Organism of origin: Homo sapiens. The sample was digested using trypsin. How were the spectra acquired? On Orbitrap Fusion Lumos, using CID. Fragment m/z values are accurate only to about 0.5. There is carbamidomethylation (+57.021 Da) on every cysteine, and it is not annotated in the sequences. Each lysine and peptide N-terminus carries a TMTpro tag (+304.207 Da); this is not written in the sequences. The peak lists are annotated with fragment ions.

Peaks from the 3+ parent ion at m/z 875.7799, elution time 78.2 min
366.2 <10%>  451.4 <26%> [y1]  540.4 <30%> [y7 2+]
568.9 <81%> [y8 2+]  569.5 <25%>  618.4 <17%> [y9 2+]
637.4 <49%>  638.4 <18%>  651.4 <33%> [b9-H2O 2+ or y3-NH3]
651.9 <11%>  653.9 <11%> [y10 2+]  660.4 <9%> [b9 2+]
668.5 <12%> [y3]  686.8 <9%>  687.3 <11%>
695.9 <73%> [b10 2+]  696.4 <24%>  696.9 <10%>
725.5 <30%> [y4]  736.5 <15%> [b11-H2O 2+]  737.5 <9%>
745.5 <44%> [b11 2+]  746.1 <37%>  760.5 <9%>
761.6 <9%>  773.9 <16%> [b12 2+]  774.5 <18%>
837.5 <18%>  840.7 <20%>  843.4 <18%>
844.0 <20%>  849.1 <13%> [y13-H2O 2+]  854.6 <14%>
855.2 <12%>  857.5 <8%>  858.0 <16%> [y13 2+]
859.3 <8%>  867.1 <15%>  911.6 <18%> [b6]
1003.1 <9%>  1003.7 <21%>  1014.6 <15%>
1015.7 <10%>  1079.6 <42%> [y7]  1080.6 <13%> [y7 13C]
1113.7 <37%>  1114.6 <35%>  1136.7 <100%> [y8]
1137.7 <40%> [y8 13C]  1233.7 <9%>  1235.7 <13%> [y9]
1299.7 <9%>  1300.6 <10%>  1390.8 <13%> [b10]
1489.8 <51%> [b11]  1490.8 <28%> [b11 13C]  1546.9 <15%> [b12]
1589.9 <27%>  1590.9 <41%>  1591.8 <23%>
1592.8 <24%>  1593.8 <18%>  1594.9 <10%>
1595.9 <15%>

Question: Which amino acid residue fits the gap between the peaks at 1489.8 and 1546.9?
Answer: The gap equals 57.1 and corresponds to glycine (G), which has a residue mass of 57.0.

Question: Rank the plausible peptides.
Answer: TYSVGVCTFAVGPEQGGCK [almost certain]

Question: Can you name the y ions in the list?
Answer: y1, y3, y4, y7, y8, y9, y10 and y13.

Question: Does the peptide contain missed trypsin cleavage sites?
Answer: None present.

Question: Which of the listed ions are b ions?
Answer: b6, b9, b10, b11 and b12.